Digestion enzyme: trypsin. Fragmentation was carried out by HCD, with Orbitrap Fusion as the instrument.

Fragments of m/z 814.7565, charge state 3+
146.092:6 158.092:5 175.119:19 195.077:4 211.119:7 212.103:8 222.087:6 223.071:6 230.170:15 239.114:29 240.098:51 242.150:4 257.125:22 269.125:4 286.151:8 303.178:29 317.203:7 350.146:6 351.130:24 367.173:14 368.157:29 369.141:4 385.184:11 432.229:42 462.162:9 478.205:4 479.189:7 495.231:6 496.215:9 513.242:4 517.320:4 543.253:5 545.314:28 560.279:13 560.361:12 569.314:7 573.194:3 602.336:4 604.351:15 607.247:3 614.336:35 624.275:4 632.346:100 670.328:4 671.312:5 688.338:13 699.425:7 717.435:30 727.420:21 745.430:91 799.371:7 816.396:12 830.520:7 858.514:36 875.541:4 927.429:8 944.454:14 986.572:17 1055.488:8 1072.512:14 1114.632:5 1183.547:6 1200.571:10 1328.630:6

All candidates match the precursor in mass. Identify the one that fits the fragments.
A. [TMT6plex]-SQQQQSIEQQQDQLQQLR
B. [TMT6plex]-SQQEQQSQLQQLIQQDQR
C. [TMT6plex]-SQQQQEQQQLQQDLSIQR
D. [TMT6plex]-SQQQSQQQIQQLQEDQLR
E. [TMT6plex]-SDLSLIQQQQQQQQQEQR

Result: E, [TMT6plex]-SDLSLIQQQQQQQQQEQR. In terms of matched b and y ions, the counts are 2 for A, 3 for B, 3 for C, 2 for D and 17 for E.

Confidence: 99%
Assigned peaks:
y1+: 175.119
y2+: 303.178
y4+: 560.279
y5+: 688.338
y6+: 816.396
y7+: 944.454
y8+: 1072.512
y9+: 1200.571
y10+: 1328.630
b1+: 317.203
b2+: 432.229
b3+: 545.314
b4+: 632.346
b5+: 745.430
b6+: 858.514
b7+: 986.572
b8+: 1114.632
y1-NH3+: 158.092
y2-NH3+: 286.151
y4-NH3+: 543.253
y5-H2O+: 670.328
y5-NH3+: 671.312
y6-NH3+: 799.371
y7-NH3+: 927.429
y8-NH3+: 1055.488
y9-NH3+: 1183.547
b4-H2O+: 614.336
b5-H2O+: 727.420
a3+: 517.320
a4+: 604.351
a5+: 717.435
a6+: 830.520
internal IQ: 242.150
internal QQ: 257.125
internal QQQ: 385.184
internal QQQQ: 513.242
whole tag: 230.170